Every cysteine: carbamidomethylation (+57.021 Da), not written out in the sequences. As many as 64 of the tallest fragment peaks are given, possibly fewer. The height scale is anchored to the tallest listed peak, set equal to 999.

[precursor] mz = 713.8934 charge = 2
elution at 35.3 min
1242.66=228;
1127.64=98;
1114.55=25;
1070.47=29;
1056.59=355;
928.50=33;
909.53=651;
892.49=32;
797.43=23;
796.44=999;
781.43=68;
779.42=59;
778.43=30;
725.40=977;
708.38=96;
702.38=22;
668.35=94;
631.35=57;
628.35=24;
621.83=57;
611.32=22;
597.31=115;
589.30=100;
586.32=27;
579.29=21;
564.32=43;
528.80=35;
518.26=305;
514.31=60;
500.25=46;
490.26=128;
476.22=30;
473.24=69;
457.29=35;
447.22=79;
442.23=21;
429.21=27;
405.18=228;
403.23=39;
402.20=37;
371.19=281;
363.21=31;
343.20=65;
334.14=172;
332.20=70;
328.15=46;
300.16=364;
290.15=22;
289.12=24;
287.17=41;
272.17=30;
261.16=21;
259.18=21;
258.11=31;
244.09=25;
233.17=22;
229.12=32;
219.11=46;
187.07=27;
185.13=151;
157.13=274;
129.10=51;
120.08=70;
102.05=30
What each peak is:
immonium F	120.08
y1-H2O	129.10
a2	157.13
b2	185.13
int(DA)	187.07
int(AF)	219.11
int(ID)	229.12
int(FI-CO)	233.17
int(FI)	261.16
b3	300.16
int(AFI)	332.20
int(DAF)	334.14
a4	343.20
y7 2+	363.21
b4	371.19
int(AFIA)	403.23
int(IDAF)	447.22
y4	457.29
a5	490.26
b5-H2O	500.25
y5	514.31
b5	518.26
y10 2+	528.80
y11 2+	564.32
y6-NH3	611.32
y12 2+	621.83
y6	628.35
b6	631.35
b7	702.38
y7-NH3	708.38
y7	725.40
y8-NH3	779.42
y8	796.44
y9-NH3	892.49
y9	909.53
y10	1056.59
y11	1127.64
y12	1242.66
Call: AIDAFIAPNGPGRK - 99%
Mods: none; Explained intensity: 83%; Bonds covered: 9 of 13; From protein: Carnitine O-acetyltransferase, mitochondrial (SMACR_01845, A0A8S9A5W8); Observed mass: 1425.772 Da; Order taken from the database: A1-I2, P11-K14

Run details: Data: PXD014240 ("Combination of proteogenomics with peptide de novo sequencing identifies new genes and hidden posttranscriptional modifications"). Source species: Sordaria macrospora. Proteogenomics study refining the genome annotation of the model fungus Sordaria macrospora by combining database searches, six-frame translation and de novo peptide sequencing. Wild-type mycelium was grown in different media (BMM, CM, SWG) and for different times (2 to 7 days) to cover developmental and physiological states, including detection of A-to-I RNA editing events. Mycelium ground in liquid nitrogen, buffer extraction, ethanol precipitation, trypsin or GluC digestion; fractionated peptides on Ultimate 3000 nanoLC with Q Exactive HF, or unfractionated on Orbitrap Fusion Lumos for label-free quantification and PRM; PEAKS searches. Sample details: strain: R19027 (wild type); genotype: wild type; genome: PRJNA391581; material: mycelium; time: 7 days; medium: BMM liquid medium; method: trypsin digestion, pH 8. The protease used was trypsin.